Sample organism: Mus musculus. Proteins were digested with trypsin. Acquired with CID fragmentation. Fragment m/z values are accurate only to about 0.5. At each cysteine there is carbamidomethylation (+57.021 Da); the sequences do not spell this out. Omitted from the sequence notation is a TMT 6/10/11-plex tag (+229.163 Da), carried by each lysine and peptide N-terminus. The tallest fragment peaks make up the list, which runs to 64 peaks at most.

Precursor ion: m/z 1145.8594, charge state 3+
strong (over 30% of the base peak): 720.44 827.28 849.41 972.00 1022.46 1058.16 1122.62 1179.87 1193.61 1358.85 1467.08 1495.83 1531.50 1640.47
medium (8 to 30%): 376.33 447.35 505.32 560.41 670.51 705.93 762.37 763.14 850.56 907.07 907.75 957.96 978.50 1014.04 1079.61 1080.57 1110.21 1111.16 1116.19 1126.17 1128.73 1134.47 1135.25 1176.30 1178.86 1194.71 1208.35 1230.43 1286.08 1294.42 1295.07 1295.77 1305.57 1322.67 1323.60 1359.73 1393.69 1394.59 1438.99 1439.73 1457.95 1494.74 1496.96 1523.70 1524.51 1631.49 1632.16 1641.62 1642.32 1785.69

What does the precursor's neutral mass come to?
The value is 3434.556 Da, the product of (m/z − 1.00728) and 3.

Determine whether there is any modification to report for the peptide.
None.

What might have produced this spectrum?
#1 CDRWSGFSGGAIECETAENTEECIAK (confidence 0.99)

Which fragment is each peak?
376.33: y1+ +K
447.35: y2+ +A
560.41: y3+ +I
720.44: y4+ +C
849.41: y5+ +E
978.50: y6+ +E
1079.61: y7+ +T
1193.61: y8+ +N
1322.67: y9+ +E
1393.69: y10+ +A
1494.74: y11+ +T
1295.07: y22++
505.32: b2+ +CD
670.51: b10++
705.93: b11++ +A
762.37: b12++ +I
827.28: b13++ +E
907.07: b14++ +C
1358.85: b22++
1438.99: b23++ +C
1305.57: y9-NH3+
1523.70: b12+ or y25++
850.56: y5+ isotope
1080.57: y7+ isotope
1194.71: y8+ isotope
1323.60: y9+ isotope
1394.59: y10+ isotope